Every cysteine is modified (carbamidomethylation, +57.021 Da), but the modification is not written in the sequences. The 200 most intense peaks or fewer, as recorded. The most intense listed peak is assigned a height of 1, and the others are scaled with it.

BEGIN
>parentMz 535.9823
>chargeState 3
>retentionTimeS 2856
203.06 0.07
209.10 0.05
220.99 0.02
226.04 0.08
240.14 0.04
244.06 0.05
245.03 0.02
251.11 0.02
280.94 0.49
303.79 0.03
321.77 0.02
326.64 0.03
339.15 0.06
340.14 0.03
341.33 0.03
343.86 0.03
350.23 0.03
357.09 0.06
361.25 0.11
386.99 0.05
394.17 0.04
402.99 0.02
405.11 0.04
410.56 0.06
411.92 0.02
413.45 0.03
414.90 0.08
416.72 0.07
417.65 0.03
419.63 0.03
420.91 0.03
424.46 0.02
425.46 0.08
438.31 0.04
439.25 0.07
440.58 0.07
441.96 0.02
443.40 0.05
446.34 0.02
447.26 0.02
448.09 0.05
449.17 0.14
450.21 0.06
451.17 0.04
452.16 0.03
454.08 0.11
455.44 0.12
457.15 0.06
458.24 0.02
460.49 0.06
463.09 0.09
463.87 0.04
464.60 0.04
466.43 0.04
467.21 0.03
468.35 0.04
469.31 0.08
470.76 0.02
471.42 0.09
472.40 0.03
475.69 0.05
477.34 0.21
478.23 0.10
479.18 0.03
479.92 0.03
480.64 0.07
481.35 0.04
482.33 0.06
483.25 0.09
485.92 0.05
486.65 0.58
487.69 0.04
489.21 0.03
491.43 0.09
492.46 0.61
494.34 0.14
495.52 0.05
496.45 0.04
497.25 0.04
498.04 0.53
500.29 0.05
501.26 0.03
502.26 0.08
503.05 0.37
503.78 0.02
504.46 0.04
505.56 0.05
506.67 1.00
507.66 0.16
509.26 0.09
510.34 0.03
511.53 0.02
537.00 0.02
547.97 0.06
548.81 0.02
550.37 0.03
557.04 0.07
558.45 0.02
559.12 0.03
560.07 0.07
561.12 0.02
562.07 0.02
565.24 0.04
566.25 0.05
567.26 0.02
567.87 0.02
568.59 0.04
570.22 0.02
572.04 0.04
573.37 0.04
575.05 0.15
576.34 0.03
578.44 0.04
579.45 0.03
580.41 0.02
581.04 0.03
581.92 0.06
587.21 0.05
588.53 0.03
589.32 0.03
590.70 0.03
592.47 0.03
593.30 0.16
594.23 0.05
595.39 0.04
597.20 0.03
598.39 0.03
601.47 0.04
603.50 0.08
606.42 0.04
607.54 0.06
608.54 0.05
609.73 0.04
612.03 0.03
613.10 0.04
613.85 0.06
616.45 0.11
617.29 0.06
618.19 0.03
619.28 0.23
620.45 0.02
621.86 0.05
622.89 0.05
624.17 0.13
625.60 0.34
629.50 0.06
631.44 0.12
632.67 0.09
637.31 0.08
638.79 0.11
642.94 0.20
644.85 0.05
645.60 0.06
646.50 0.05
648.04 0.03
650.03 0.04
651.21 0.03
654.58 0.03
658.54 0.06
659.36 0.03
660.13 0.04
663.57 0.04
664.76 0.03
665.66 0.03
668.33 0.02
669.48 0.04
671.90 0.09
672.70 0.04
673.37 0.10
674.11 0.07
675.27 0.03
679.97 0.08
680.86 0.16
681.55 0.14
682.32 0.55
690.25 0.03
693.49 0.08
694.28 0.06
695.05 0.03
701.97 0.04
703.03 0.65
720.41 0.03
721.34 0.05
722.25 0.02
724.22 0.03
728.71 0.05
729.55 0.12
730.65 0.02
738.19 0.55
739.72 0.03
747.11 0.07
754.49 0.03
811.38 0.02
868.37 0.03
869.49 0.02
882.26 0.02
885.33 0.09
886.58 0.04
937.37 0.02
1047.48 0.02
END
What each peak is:
885.33 y8
625.60 y11^2 +HVK
682.32 y12^2 +I
498.04 y13^3 +K
494.34 b4
593.30 b5 +V
361.25 b6^2 +K
638.79 b11^2
738.19 b13^2 +QA
492.46 b13^3
616.45 y11-18^2
477.34 b4-17
495.52 b4 M+1
594.23 b5 M+1
Candidate: DKIHVKSEKPLQAL
Probability: 99%
Alternatives: none close
Modifications: none
Chemical formula: C72H124N20O21
Monoisotopic mass: 1604.9250 Da
Precursor error: +0.0 ppm
Bonds covered: 8 of 13
Residues whose order the peaks leave open: S7-L11, Q12-A13

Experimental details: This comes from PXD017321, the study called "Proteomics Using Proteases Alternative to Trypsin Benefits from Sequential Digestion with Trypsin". Source organism: Schizosaccharomyces pombe OY26. Sample conditions: strain: oy26; material: whole cell lysate; extract: in-gel digest with AspN. Protein digestion was performed with Asp-N. The measurements used LTQ Orbitrap Elite as the mass spectrometer and CID for fragmentation. Expect fragment mass errors of up to 0.5 m/z.